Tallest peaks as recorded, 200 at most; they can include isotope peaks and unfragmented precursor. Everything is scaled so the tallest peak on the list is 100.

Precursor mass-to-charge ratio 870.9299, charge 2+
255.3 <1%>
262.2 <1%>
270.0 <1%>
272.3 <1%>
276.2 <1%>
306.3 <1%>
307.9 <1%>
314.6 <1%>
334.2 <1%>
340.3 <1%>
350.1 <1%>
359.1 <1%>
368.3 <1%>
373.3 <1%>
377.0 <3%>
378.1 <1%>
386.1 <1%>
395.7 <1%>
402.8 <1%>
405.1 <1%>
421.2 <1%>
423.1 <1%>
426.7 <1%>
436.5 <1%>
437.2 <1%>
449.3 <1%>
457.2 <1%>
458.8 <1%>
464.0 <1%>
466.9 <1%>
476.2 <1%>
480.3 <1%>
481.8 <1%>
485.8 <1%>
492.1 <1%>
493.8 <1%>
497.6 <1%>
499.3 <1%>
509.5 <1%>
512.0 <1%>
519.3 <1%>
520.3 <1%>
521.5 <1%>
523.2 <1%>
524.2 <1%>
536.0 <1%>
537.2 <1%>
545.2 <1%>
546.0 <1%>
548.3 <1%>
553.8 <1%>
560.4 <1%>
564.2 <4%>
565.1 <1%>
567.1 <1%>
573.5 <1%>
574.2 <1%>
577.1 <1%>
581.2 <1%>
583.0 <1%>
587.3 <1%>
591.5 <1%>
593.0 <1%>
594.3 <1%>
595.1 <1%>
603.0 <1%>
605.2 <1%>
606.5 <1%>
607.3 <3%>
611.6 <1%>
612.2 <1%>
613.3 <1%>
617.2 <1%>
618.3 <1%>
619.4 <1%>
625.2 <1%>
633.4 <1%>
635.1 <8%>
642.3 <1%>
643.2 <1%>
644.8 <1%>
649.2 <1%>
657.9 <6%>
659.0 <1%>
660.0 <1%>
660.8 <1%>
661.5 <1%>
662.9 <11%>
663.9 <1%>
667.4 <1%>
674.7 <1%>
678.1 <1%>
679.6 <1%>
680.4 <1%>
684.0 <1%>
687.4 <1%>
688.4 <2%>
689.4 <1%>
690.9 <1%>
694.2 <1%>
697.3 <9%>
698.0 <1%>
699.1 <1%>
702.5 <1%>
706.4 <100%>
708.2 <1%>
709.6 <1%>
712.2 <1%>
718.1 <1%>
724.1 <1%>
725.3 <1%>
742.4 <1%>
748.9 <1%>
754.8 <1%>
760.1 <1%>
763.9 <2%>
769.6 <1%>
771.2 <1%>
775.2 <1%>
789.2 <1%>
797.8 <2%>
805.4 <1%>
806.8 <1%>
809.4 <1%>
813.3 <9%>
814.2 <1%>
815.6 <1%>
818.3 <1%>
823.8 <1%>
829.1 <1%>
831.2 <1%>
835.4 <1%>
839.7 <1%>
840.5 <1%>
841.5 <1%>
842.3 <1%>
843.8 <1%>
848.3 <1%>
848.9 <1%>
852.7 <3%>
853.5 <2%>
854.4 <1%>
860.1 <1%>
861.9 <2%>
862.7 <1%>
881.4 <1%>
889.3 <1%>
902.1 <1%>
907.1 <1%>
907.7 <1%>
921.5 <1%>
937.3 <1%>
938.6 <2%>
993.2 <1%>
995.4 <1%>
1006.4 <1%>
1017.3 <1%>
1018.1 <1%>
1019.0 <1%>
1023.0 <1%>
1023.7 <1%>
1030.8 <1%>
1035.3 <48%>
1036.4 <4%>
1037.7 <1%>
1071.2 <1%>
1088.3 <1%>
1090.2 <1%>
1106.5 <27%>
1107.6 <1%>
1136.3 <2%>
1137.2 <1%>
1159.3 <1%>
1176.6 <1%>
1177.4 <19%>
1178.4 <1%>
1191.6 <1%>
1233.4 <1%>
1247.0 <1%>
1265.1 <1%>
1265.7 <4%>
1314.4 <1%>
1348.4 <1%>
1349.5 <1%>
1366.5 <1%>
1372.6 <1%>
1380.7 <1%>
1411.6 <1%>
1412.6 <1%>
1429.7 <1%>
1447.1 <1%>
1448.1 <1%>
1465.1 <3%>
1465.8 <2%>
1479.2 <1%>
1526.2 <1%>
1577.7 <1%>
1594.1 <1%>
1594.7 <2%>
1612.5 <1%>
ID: DVDPHAAPGYIETVEK (confidence 99%)
Precursor error: +4.9 ppm
Bond coverage: 9 of 15
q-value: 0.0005
Protein: 2,3-bisphosphoglycerate-independent phosphoglycerate mutase (gpmI, A0A2T5IN72)
Position in protein: 154-169
Neutral mass: 1739.845 Da
Order not fixed by the main ion series: V2-P4, P8-I11, T13-V14
Peak labels:
mz,ion
706.4,b7 or y13^2
1035.3,y9
1106.5,y10
1177.4,y11
813.3,y15^2
697.3,y13-H2O^2
635.1,b6
657.9,y12^2
1036.4,y9 M+1
1265.7,b12
564.2,b5
607.3,a6
861.9,prec-H2O^2
1136.3,b11
1465.8,b14
1594.7,b15
688.4,b7-H2O
1107.6,y10 M+1
1178.4,y11 M+1
689.4,b7-H2O M+1
565.1,b5 M+1
1137.2,b11 M+1

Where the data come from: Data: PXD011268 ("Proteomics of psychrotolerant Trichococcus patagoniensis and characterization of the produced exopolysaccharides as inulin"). Organism of origin: Trichococcus patagoniensis. Sample conditions: strain: DSM 18806T; material: cells; treatment: growth at 30 °C; extract: French press lysate, in-gel tryptic digest; fraction: gel slice b. The proteins had been digested by trypsin. MS/MS on LTQ Orbitrap, fragmentation by CID. Fragment m/z values are accurate only to about 0.5.